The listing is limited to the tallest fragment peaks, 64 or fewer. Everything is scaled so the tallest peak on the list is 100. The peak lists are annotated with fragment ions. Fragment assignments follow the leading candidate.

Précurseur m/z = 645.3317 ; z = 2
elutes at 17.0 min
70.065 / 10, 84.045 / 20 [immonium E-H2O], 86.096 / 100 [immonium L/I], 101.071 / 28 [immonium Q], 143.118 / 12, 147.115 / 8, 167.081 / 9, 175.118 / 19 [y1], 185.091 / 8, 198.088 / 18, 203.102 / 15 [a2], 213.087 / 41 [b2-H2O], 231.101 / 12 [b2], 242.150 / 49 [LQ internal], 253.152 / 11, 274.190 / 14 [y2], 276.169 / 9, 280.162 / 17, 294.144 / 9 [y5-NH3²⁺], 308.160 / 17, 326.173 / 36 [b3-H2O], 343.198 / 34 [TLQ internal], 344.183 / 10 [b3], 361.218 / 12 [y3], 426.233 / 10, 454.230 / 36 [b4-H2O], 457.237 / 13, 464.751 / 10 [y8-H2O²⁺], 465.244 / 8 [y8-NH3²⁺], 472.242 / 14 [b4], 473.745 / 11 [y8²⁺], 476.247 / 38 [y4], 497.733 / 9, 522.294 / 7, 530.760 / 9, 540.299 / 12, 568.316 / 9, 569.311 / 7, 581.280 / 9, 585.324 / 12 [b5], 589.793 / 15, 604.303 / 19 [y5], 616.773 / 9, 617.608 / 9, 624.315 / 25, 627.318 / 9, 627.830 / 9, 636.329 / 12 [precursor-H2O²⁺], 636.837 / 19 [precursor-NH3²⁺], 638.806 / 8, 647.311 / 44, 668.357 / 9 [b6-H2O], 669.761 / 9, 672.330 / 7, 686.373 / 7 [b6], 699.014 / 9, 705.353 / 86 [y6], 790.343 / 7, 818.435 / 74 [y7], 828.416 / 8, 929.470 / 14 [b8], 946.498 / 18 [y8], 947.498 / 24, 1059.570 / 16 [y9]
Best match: ETLQLTQDSVR, probability 99%
Elemental formula: C53H92N16O21
Precursor mass error: -10.4 ppm
Matched intensity: 67%
Cleavages seen: 9 of 10
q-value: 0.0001

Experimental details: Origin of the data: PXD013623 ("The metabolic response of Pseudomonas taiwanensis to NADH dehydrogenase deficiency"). Species sampled: Pseudomonas taiwanensis. Cells sampled at OD600 0.5, 2.5 and after glucose depletion; proteins extracted from biomass and prepared for shotgun proteomics by a published protocol; LC-MS on an Agilent 6550 iFunnel Q-TOF. Experimental condition: strain: VLB120; material: cells. Digestion: trypsin. The experiment used 6550 iFunnel Q-TOF LC/MS as its mass spectrometer.